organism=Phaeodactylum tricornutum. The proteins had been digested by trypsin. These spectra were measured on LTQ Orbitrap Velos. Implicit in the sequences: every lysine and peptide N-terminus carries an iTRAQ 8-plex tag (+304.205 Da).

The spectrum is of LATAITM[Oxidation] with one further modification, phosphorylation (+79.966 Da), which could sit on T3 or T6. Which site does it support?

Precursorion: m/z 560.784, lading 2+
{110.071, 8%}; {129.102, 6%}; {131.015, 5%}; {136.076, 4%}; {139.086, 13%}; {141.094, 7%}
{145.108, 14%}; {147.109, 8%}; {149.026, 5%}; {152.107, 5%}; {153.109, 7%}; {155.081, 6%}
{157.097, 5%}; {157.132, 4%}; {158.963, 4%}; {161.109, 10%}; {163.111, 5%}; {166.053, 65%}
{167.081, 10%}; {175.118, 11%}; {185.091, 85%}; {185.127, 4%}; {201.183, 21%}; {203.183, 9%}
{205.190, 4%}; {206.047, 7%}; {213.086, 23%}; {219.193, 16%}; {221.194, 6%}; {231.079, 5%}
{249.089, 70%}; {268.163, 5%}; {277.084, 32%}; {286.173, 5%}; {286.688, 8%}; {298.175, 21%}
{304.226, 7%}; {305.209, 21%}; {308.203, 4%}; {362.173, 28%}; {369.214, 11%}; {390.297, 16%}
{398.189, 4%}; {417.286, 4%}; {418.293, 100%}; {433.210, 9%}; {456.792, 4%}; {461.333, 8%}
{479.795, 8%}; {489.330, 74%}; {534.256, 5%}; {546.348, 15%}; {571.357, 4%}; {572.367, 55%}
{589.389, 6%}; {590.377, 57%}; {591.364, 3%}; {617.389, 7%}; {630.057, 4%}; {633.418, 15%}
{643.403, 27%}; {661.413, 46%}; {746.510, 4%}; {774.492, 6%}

T6 carries the modification: LATAIT[Phospho]M[Oxidation]. Ion evidence (b3+ at 590.377, b4+ at 661.413 and b5+ at 774.492) fits T6, not T3.

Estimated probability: 90%
Next best: LATALT[Phospho]M[Oxidation] (prob. 10%)
What each peak is (top candidate):
166.05,y1+
418.29,b1+
489.33,b2+
590.38,b3+
661.41,b4+
774.49,b5+
249.09,y2-H3PO4+
362.17,y3-H3PO4+
433.21,y4-H3PO4+
534.26,y5-H3PO4+
572.37,b3-H2O+
643.40,b4-H2O+
390.30,a1+
461.33,a2+
633.42,a4+
157.13,int. AI-CO
185.13,int. AI
268.16,int. TAI-H2O
286.17,int. TAI
305.21,intact tag